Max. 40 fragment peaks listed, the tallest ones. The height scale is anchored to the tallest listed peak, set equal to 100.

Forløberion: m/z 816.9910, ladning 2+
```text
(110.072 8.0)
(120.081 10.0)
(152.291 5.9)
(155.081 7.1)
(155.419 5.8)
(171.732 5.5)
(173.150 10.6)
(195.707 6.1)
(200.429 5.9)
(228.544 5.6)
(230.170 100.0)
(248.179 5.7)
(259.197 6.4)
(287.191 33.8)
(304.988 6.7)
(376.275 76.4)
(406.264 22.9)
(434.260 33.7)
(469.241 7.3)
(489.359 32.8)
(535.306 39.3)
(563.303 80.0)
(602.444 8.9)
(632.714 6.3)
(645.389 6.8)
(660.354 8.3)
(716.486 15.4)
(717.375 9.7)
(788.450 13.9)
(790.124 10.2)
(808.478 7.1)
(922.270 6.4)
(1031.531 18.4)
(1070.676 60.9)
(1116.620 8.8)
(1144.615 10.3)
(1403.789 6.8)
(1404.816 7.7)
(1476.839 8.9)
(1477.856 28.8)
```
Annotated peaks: 230.170: intact tag, 563.303: b(3)+, 376.275: y(1)+, 1070.676: y(8)+, 535.306: a(3)+, 287.191: b(1)+, 434.260: b(2)+, 489.359: y(2)+, 406.264: a(2)+, 1031.531: b(8)+, 716.486: y(4)+, 1144.615: b(9)+, 120.081: immonium F, 717.375: b(5)+, 602.444: y(3)+, 1116.620: a(9)+, 660.354: b(4)+, 469.241: int. PGVTN, 808.478: p-NH3++, 155.081: int. PG, 259.197: a(1)+
Putative peptide: (+229.16)-GFEPGVTNILK(+229.16), confident
Calculated mass: 1631.9652 Da
Explained intensity: 79%
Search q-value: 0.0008
Protein match: Periostin (POSTN, A0A5F9CD23)
Position in protein: 576-586
Measured neutral mass: 1631.967 Da

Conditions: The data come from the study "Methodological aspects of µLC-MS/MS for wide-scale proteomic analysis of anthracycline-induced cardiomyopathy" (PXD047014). Source organism: Oryctolagus cuniculus. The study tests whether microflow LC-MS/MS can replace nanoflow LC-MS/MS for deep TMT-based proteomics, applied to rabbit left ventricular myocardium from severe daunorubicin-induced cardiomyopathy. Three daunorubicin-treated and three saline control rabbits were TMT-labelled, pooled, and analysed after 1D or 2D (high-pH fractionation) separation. Proteolysis: trypsin. The instrument in this experiment was Q Exactive; ions were fragmented by HCD.